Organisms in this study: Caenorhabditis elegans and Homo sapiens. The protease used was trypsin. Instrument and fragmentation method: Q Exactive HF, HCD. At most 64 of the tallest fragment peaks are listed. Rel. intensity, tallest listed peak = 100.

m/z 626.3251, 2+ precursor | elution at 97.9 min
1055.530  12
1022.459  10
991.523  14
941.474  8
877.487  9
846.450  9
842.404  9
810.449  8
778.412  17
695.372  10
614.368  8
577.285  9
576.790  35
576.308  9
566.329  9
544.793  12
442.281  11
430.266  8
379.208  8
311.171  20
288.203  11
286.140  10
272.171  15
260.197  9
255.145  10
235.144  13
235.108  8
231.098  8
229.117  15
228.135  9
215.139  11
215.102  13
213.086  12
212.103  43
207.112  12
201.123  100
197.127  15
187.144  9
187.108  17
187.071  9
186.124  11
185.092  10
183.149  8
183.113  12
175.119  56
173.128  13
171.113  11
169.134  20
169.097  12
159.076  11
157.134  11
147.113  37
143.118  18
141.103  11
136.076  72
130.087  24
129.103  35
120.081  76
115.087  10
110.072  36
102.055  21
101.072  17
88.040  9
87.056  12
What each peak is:
175.119	y1 +R
288.203	y2 +I
842.404	y6
941.474	y7 +V
1055.530	y8 +N
576.790	y9++ +P
197.127	b2 +VP
311.171	b3 +N
169.134	a2
87.056	imm(N)
102.055	imm(E)
136.076	imm(Y)
Suggested sequence: VPNVM[Dioxidation]EYVIR (confidence 0.90)
Mods: dioxidation on M5
Theoretical neutral mass: 1250.6329 Da
Matched intensity: 26%
Protein match: GST N-terminal domain-containing protein (faxc-1, Q9NA74)
Position in protein: 235-244
Organism: Caenorhabditis elegans